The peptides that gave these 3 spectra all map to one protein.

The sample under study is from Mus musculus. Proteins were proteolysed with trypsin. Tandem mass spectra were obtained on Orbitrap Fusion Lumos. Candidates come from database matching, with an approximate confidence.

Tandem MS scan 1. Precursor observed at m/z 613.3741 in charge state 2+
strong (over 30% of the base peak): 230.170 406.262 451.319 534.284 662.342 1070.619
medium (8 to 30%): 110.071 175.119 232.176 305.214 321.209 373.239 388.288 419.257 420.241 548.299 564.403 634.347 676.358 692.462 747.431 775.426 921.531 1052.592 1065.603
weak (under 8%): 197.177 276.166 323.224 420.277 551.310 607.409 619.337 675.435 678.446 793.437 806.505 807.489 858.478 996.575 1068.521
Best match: (+304.21)-DGAAGVK(+304.21)
ID confidence: almost certain
Fragment matches: 305.21 [cleaved tag], 420.24 [b1], 451.32 [y1], 548.30 [b3], 607.41 [y3], 619.34 [b4], 676.36 [b5], 678.45 [y4], 747.43 [a6], 775.43 [b6], 806.51 [y6]

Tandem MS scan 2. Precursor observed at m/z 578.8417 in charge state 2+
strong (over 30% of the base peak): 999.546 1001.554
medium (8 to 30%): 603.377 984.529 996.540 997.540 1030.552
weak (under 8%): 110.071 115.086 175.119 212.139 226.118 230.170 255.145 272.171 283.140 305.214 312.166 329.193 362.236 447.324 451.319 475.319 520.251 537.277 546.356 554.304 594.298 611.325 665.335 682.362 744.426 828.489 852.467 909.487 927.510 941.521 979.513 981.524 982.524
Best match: (+304.21)-GIAGPQGPR
ID confidence: almost certain
Fragment matches: 175.12 [y1], 226.12 [AGP internal], 255.15 [y2-NH3], 272.17 [y2], 283.14 [GPQ internal], 305.21 [cleaved tag], 312.17 [y3-NH3], 329.19 [y3], 362.24 [b1], 447.32 [a2], 475.32 [b2], 537.28 [y5-NH3], 546.36 [b3], 554.30 [y5], 594.30 [y6-NH3], 603.38 [b4], 611.33 [y6], 665.34 [y7-NH3], 682.36 [y7], 828.49 [b6]

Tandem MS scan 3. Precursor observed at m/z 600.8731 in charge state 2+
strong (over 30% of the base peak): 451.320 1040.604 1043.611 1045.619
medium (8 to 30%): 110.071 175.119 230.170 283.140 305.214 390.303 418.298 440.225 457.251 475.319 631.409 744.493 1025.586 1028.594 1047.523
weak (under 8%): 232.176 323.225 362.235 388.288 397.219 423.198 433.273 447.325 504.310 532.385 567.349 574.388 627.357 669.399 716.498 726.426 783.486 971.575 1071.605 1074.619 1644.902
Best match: (+304.21)-GIVGLPGQR
ID confidence: almost certain
Fragment matches: 175.12 [y1], 283.14 [PGQ internal], 305.21 [cleaved tag], 362.24 [b1], 440.23 [y4-NH3], 447.33 [a2], 457.25 [y4], 475.32 [b2], 574.39 [b3], 627.36 [y6], 631.41 [b4], 716.50 [a5], 726.43 [y7], 744.49 [b5]

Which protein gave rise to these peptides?
Collagen alpha-1(II) chain (Col2a1, P28481).

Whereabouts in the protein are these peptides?
GIVGLPGQR (981-989), DGAAGVK (1049-1055), GIAGPQGPR (1107-1115).

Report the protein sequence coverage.
Residue count: 25 covered of 1487 total (2%).